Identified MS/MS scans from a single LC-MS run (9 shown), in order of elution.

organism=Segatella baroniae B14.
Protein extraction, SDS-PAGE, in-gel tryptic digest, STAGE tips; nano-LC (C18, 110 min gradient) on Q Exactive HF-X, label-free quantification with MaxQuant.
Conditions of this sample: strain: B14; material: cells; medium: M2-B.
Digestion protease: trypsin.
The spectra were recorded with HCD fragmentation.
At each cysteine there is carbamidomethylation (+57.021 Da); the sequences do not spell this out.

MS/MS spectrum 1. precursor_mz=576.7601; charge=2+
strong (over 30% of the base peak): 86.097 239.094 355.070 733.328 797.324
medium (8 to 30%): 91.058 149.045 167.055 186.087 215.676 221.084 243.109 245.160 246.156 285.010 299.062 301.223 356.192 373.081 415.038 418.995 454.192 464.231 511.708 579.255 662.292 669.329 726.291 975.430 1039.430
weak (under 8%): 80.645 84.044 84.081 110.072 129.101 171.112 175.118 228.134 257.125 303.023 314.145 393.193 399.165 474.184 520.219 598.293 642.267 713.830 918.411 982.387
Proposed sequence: IGGQAM(+15.99)DAM(+15.99)AR, probability 0.99
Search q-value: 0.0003
Precursor neutral mass: 1151.506 Da
Matched peaks:
84.044	Imm-Q-NH3
86.097	Imm-L/I
171.112	b2
175.118	y1
228.134	b3
243.109	GGQ internal
246.156	y2
257.125	GQA internal
314.145	GGQA internal
356.192	b4
393.193	y3
399.165	y7^2
454.192	y8-H2O^2
464.231	y4
511.708	y10-NH3^2
520.219	y10^2
579.255	y5
662.292	y6-CH4SO
726.291	y6
733.328	y7-CH4SO
797.324	y7
918.411	y9-CH4SO
975.430	y10-CH4SO
1039.430	y10

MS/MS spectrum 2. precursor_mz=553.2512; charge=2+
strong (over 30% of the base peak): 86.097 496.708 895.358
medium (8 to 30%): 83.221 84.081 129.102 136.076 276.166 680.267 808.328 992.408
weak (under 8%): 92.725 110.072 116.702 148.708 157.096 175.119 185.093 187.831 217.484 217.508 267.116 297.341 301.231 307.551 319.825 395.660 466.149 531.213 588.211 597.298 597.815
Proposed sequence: IPSQCDETR, probability 0.99
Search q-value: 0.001
Precursor neutral mass: 1104.488 Da
Matched peaks:
86.097	Imm-L/I
157.096	PS-CO internal
175.119	y1
185.093	PS internal
276.166	y2
395.660	y6-H2O^2
496.708	y8^2
588.211	PSQCD internal
680.267	y5
808.328	y6
895.358	y7
992.408	y8

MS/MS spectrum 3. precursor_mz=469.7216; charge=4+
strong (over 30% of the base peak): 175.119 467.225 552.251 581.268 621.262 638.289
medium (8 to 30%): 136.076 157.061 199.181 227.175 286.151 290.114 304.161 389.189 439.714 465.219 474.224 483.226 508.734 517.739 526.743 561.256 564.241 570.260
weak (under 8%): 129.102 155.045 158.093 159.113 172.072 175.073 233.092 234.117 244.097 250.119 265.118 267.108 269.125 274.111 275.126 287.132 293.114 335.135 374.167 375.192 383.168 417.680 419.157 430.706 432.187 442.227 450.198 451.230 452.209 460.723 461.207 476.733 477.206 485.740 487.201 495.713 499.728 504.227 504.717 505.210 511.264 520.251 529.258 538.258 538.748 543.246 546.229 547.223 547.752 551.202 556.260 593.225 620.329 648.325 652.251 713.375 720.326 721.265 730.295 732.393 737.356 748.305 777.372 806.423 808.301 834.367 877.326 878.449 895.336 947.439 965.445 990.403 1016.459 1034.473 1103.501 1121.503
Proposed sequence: ILM(+15.99)HHETSSSVGNYER, probability 0.99
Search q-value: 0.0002
Precursor neutral mass: 1874.857 Da
Matched peaks:
136.076	Imm-Y
157.061	SS-H2O internal
158.093	y1-NH3
172.072	GN internal
175.073	SS internal
175.119	y1
199.181	a2
227.175	b2
234.117	y3^2
265.118	YE-CO internal
267.108	HE internal
275.126	HH internal
286.151	y2-H2O
287.132	y2-NH3
293.114	YE internal
304.161	y2
335.135	GNY internal
389.189	b6^2
430.706	b7-H2O^2
439.714	b7^2
450.198	y3-NH3
465.219	p-H2O^4
467.225	y3
474.224	b8-H2O^2
483.226	b8^2
499.728	y9^2
511.264	b4
517.739	b9-H2O^2
526.743	b9^2
551.202	M(+15.99)HHE internal
561.256	b10-H2O^2
564.241	y4-NH3
570.260	b10^2
581.268	y4
620.329	a5
621.262	y5-NH3
638.289	y5
648.325	b5
713.375	b6-CH4SO
720.326	y6-NH3
737.356	y6
777.372	b6
947.439	b8-H2O
965.445	b8
1034.473	b9-H2O
1121.503	b10-H2O

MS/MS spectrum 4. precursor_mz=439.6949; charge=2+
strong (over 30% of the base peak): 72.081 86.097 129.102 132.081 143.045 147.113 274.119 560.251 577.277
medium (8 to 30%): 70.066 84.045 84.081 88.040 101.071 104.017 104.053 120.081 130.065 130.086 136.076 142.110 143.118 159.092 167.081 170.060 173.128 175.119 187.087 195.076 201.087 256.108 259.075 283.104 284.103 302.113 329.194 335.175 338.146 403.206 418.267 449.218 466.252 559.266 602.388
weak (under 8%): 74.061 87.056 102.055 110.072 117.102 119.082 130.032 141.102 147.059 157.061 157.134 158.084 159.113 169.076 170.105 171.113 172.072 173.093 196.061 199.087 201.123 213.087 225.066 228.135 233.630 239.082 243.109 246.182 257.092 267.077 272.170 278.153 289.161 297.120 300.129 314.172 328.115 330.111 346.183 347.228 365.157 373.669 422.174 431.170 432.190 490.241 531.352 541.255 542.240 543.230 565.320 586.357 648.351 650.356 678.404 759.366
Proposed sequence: DWQNGMK, probability 0.99
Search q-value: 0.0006
Precursor neutral mass: 877.375 Da
Matched peaks:
84.045	Imm-Q-NH3
84.081	Imm-K-NH3
87.056	Imm-N
88.040	a1
101.071	Imm-Q
104.053	Imm-M
129.102	y1-H2O
130.086	y1-NH3
147.113	y1
159.092	Imm-W
274.119	a2
278.153	y2
284.103	b2-H2O
300.129	QNG internal
302.113	b2
335.175	y3
373.669	y6-NH3^2
431.170	QNGM internal
432.190	y4-NH3
449.218	y4
560.251	y5-NH3
577.277	y5

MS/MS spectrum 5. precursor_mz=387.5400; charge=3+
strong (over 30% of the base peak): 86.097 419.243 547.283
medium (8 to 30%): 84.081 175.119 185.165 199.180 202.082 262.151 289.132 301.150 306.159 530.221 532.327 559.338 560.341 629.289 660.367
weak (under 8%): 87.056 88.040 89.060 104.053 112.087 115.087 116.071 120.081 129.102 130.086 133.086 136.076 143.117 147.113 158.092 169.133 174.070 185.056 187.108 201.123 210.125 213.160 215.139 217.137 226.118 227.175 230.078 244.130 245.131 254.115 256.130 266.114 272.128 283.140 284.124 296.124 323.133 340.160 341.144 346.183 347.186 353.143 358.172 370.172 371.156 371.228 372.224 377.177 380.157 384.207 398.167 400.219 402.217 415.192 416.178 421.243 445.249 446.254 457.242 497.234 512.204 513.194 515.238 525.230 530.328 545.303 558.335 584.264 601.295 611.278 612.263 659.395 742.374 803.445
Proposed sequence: NDKGDVLIMR, probability 0.99
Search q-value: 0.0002
Precursor neutral mass: 1159.598 Da
Matched peaks:
84.081	Imm-K-NH3
86.097	Imm-L/I
87.056	a1
88.040	Imm-D
104.053	Imm-M
112.087	Imm-R-NH3
158.092	y1-NH3
175.119	y1
185.165	VL-CO internal
199.180	LI-CO internal
202.082	a2
210.125	y3^2
213.160	VL internal
217.137	IM-CO internal
227.175	LI internal
230.078	b2
244.130	DK internal
245.131	IM internal
289.132	y2-NH3
301.150	DKG internal
306.159	y2
340.160	b3-H2O
341.144	b3-NH3
358.172	b3
398.167	b4-NH3
400.219	KGDV internal
402.217	y3-NH3
415.192	b4
416.178	DKGD internal
419.243	y3
513.194	b5-NH3
530.221	b5
532.327	y4
601.295	a6
611.278	b6-H2O
612.263	b6-NH3
629.289	b6
742.374	b7
803.445	y7

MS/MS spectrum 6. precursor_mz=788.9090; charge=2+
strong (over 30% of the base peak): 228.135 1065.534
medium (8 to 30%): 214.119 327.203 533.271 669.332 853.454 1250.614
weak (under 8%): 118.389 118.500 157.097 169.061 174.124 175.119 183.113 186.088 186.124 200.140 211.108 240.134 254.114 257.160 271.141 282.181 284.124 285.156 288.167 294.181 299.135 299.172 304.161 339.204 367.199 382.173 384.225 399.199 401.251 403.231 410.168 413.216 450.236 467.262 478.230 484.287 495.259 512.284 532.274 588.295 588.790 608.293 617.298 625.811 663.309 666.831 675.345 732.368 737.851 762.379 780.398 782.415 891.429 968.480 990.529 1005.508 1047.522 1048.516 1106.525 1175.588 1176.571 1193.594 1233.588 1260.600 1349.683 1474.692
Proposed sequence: INVGQPDALHEVER, probability 0.99
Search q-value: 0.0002
Precursor neutral mass: 1575.803 Da
Matched peaks:
157.097	VG internal
175.119	y1
186.088	GQ internal
186.124	NV-CO internal
200.140	a2
211.108	b2-NH3
214.119	NV internal
228.135	b2
271.141	NVG internal
284.124	PDA internal
285.156	VGQ internal
304.161	y2
327.203	b3
367.199	b4-NH3
384.225	b4
399.199	NVGQ internal
403.231	y3
484.287	a5
495.259	b5-NH3
512.284	b5
532.274	y4
533.271	y9^2
588.295	y10-H2O^2
588.790	y10-NH3^2
617.298	y11-NH3^2
625.811	y11^2
663.309	PDALHE internal
666.831	y12-NH3^2
669.332	y5
675.345	y12^2
732.368	y13^2
780.398	p-NH3^2
782.415	y6
853.454	y7
968.480	y8
1047.522	y9-H2O
1048.516	y9-NH3
1065.534	y9
1175.588	y10-H2O
1176.571	y10-NH3
1193.594	y10
1233.588	y11-NH3
1250.614	y11
1349.683	y12

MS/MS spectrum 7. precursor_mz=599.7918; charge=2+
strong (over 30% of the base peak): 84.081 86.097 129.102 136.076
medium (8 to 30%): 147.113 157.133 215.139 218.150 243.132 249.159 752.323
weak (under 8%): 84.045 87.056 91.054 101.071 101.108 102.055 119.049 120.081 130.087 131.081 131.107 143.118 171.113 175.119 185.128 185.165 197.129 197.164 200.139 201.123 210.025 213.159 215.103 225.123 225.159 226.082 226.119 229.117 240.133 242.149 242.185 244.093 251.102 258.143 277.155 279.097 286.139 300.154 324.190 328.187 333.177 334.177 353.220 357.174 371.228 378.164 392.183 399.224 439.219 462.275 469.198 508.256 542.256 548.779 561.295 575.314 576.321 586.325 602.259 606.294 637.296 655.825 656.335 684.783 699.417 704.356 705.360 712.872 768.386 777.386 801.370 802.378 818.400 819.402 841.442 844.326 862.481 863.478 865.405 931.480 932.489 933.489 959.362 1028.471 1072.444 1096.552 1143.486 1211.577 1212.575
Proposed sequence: GLYIDETTMR, probability 0.99
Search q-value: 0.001
Precursor neutral mass: 1197.569 Da
Matched peaks:
84.045	Imm-E-H2O
86.097	Imm-L/I
102.055	Imm-E
136.076	Imm-Y
143.118	a2
171.113	b2
175.119	y1
334.177	b3
392.183	YID internal
508.256	y4
637.296	y5
752.323	y6
865.405	y7
1028.471	y8

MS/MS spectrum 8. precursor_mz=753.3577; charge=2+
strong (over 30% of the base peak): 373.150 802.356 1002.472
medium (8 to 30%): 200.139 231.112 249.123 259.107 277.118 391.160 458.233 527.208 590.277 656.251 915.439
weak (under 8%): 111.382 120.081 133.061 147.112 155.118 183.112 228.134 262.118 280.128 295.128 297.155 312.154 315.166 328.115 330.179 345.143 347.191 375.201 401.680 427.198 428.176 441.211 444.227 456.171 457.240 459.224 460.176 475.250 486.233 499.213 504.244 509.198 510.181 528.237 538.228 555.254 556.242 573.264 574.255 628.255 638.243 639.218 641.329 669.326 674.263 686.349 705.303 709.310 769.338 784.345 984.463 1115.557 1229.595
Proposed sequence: EFNISIPDDQAEK, probability 0.99
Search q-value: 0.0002
Precursor neutral mass: 1504.701 Da
Matched peaks:
120.081	Imm-F
147.112	y1
200.139	NI-CO internal
228.134	NI internal
249.123	a2
259.107	b2-H2O
262.118	FN internal
277.118	b2
297.155	NIS-H2O internal
315.166	NIS internal
328.115	PDD internal
347.191	y3
373.150	b3-H2O
375.201	FNI internal
391.160	b3
401.680	y7^2
456.171	PDDQ internal
457.240	y4-H2O
475.250	y4
486.233	b4-H2O
504.244	b4
527.208	PDDQA internal
573.264	b5-H2O
574.255	b5-NH3
590.277	y5
656.251	PDDQAE internal
686.349	b6-H2O
705.303	y6
784.345	y7-H2O
802.356	y7
915.439	y8
984.463	y9-H2O
1002.472	y9
1115.557	y10
1229.595	y11

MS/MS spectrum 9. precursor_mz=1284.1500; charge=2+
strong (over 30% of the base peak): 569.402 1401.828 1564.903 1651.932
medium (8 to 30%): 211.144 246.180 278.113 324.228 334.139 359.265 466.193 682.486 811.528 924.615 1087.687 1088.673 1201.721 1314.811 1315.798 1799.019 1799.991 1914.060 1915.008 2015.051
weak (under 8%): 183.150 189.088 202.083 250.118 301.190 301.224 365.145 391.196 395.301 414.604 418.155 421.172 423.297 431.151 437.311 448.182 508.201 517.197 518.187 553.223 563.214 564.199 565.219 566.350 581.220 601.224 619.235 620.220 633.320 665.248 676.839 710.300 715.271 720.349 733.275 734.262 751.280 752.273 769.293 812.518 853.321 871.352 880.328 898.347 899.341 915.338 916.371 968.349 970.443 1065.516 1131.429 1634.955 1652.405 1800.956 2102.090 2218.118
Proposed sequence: STYNSTDFSYSLNYLELPLIVK, probability 0.99
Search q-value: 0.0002
Precursor neutral mass: 2566.285 Da
Matched peaks:
183.150	LP-CO internal
189.088	b2
202.083	NS internal
211.144	LP internal
246.180	y2
250.118	YN-CO internal
278.113	YN internal
324.228	LPL internal
334.139	b3-H2O
359.265	y3
365.145	YNS internal
391.196	LNY internal
418.155	NSTD internal
423.297	PLIV internal
437.311	LPLI internal
448.182	b4-H2O
466.193	b4
553.223	b5
569.402	y5
682.486	y6
751.280	b7-H2O
752.273	b7-NH3
769.293	b7
811.528	y7
898.347	b8-H2O
899.341	b8-NH3
916.371	b8
924.615	y8
1087.687	y9
1201.721	y10
1314.811	y11
1401.828	y12
1564.903	y13
1651.932	y14
1799.019	y15
1914.060	y16
2015.051	y17
2102.090	y18